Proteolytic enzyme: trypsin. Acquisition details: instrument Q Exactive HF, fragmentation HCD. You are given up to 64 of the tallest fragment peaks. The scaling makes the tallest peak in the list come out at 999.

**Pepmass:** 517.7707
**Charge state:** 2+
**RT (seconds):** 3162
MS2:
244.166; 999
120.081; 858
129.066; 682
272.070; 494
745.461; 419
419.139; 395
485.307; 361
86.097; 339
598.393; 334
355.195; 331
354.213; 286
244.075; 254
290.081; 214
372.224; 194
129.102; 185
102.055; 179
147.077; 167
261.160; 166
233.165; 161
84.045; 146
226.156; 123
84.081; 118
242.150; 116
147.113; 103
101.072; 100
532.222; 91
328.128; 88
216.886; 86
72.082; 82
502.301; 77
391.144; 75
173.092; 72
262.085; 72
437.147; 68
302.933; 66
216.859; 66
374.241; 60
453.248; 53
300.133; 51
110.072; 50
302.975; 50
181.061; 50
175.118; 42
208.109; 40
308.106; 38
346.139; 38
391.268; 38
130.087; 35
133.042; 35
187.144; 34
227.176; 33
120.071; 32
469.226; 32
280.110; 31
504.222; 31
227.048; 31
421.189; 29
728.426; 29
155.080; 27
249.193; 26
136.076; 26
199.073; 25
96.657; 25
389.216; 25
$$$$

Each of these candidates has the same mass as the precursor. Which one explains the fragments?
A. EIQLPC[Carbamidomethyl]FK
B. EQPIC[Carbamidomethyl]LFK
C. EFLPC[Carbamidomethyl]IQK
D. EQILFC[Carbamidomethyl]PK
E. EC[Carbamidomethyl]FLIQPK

E
Ion matches (b and y): 2 for A, 3 for B, 2 for C, 4 for D and 9 for E.

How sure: 99%
Peak identities: {"y1": 147.113, "y2": 244.166, "y3": 372.224, "y4": 485.307, "y5": 598.393, "y6": 745.461, "y7²⁺": 453.248, "b2": 290.081, "b3": 437.147, "y1-H2O": 129.102, "y1-NH3": 130.087, "y2-H2O": 226.156, "y3-H2O": 354.213, "y3-NH3": 355.195, "y6-NH3": 728.426, "b2-H2O": 272.070, "b3-H2O": 419.139, "b4-H2O": 532.222, "a1": 102.055, "a2": 262.085, "int. LI": 227.176, "int. FL-CO": 233.165, "int. IQ": 242.150, "int. FL": 261.160, "int. C[Carbamidomethyl]F-CO": 280.110, "int. C[Carbamidomethyl]F": 308.106, "int. FLI": 374.241, "int. C[Carbamidomethyl]FL": 421.189, "int. FLIQ": 502.301, "immonium E-H2O": 84.045, "immonium K-NH3": 84.081, "immonium L/I": 86.097, "immonium Q": 101.072, "immonium F": 120.081, "immonium C(cam)": 133.042}